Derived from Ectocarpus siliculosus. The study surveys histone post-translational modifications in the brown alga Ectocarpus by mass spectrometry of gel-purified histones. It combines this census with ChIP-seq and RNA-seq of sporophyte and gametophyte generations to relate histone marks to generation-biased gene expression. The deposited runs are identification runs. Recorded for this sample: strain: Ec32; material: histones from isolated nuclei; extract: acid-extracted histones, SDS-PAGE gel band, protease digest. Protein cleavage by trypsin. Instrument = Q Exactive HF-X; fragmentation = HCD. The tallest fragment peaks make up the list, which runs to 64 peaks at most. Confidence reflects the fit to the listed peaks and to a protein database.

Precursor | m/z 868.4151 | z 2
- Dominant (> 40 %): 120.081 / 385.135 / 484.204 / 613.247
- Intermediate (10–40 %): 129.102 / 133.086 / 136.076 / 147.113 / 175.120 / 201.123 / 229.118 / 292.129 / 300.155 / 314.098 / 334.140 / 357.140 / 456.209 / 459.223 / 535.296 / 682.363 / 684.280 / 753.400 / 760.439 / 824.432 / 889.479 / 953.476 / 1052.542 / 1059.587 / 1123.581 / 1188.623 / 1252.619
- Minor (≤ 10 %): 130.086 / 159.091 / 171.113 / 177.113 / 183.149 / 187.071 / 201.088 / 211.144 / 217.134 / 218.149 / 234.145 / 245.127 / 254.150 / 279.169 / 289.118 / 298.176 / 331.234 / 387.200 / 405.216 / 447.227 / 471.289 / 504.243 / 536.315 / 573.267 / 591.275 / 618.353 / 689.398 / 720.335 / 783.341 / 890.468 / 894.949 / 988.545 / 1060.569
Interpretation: [-17.0265]-QSDAVEAVEAAFGM[+15.9949]LAK
ID confidence: 0.99
Mods: cyclisation to pyroglutamate on the N-terminus and oxidation on M14; Mass error: +1.3 ppm; Matched intensity: 68%; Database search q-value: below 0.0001; Organism: Ectocarpus siliculosus; Measured neutral mass: 1734.816 Da
Assigned peaks:
ion	m/z
y1	147.11
y2	218.15
y3	331.23
y5	535.30
y6	682.36
y7	753.40
y8	824.43
y9	953.48
y10	1052.54
y11	1123.58
y12	1252.62
b3	314.10
b4	385.14
b5	484.20
b6	613.25
b7	684.28
y1-H2O	129.10
y1-NH3	130.09
y2-NH3	201.12
y5-CH4SO	471.29
y7-CH4SO	689.40
y8-CH4SO	760.44
y9-CH4SO	889.48
y10-CH4SO	988.55
y11-CH4SO	1059.59
y12-CH4SO	1188.62
a4	357.14
a5	456.21
int(AV)	171.11
int(DA)	187.07
int(EA)	201.09
int(VE)	229.12
int(AVE)	300.16
immonium F	120.08